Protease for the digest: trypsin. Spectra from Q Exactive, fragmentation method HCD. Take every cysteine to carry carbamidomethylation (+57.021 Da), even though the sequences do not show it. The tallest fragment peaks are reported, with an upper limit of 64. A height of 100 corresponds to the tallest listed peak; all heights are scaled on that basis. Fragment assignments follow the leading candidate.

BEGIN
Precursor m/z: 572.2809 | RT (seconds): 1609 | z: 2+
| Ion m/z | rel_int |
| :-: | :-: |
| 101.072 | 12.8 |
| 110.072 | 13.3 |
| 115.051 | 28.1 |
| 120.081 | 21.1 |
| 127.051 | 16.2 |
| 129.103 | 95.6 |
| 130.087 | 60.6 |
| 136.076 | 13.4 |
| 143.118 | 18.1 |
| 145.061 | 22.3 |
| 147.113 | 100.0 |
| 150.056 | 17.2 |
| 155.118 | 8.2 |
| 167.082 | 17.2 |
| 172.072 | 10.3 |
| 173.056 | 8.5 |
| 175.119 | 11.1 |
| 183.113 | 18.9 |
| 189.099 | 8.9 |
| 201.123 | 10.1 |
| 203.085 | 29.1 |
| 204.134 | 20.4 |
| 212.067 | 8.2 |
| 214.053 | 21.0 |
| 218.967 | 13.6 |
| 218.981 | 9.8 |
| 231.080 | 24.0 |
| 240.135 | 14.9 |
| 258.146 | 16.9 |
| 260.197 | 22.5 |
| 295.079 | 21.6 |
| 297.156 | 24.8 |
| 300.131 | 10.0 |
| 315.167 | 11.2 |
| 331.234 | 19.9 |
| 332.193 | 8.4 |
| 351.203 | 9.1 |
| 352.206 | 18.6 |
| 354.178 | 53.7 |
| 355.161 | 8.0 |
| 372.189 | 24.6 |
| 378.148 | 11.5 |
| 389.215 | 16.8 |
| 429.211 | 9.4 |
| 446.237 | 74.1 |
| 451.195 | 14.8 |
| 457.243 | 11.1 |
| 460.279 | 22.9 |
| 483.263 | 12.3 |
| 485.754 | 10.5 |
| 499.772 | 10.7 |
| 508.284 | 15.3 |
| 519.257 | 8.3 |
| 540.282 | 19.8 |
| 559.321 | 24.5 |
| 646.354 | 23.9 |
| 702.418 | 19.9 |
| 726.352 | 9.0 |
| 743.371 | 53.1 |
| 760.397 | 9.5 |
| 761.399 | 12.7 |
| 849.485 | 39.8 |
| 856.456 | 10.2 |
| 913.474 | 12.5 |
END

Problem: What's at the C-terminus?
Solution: Lysine, K.

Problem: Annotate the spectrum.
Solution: {"147.113": "y1", "260.197": "y2", "331.234": "y3", "460.279": "y4", "702.418": "y5", "849.485": "y6", "295.079": "b2", "129.103": "y1-H2O", "130.087": "y1-NH3", "231.080": "b2-CH4SO", "378.148": "b3-CH4SO", "540.282": "parent-CH4SO++", "519.257": "int(FK[+114.0429]E)", "120.081": "imm F"}

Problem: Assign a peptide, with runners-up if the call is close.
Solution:
* M[+15.9949]M[+15.9949]FK[+114.0429]EALK (99%)